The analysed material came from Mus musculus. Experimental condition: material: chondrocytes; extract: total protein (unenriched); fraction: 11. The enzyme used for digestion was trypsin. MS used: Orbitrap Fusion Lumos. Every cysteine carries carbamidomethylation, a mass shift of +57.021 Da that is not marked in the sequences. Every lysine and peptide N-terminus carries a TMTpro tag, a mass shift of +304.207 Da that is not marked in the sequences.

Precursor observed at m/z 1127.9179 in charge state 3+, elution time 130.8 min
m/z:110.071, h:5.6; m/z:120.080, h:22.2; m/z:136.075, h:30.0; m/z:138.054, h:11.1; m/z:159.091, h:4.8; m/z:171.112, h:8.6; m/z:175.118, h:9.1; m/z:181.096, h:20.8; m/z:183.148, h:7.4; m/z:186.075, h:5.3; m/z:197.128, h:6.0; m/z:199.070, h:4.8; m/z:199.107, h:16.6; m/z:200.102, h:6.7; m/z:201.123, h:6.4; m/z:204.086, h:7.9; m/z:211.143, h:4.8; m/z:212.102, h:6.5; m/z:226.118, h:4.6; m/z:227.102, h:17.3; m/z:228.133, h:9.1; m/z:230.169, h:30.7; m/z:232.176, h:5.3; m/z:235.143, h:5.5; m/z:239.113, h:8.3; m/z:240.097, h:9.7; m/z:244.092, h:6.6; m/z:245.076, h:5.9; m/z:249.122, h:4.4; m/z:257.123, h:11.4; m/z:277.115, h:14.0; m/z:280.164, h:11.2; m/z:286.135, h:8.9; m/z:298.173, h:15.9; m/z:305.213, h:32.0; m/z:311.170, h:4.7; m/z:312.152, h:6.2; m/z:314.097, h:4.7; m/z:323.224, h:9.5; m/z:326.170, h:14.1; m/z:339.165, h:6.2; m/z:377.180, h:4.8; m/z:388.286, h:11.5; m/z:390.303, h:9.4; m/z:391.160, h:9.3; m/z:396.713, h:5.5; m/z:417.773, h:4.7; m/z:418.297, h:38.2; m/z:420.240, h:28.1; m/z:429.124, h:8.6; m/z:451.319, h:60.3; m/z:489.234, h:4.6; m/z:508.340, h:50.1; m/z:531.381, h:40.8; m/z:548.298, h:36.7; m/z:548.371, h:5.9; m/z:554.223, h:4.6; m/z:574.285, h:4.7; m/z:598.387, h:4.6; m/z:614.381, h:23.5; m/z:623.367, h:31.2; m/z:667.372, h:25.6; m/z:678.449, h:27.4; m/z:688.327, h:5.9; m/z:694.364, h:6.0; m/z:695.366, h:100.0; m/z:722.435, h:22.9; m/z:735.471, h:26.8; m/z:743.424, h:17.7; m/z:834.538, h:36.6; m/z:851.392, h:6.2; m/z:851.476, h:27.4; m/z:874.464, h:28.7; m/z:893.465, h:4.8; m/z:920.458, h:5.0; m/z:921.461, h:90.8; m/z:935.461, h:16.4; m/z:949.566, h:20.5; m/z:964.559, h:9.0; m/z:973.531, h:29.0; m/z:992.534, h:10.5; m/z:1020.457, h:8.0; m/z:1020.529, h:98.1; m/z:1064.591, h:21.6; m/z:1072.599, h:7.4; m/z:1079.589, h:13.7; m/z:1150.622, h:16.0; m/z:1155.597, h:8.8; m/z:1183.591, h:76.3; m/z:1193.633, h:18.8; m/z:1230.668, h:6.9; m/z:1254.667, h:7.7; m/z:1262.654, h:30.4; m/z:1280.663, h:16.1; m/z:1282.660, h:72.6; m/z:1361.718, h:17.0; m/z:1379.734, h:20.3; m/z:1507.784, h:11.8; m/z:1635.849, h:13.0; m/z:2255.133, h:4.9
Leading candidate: LIFGVDDESVQQVAQSMGTVVMEYK, probable, 90%
Mods: only the fixed ones; Chemical formula: C137[13C]14H243N31[15N]4O47S2; Calculated mass: 3380.7493 Da; Error: -5.2 ppm; Share of listed intensity explained: 34%; Bonds covered: 20 of 24; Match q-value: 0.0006; Neutral mass: 3380.732 Da
Interpreted peaks:
mz,ion
451.32,y1+
531.38,b2+
418.30,b1+
834.54,b5+
305.21,intact tag
1262.65,b9-H2O+
136.08,imm. Y
973.53,y5+
874.46,y4+
678.45,b3+
735.47,b4+
614.38,y2+
120.08,imm. F
1064.59,b7+
949.57,b6+
1379.73,b10+
1193.63,b8+
743.42,y3+
1361.72,y9+
1280.66,b9+
1635.85,b12+
1507.78,b11+
390.30,a1+
1072.60,y6+
1230.67,y8+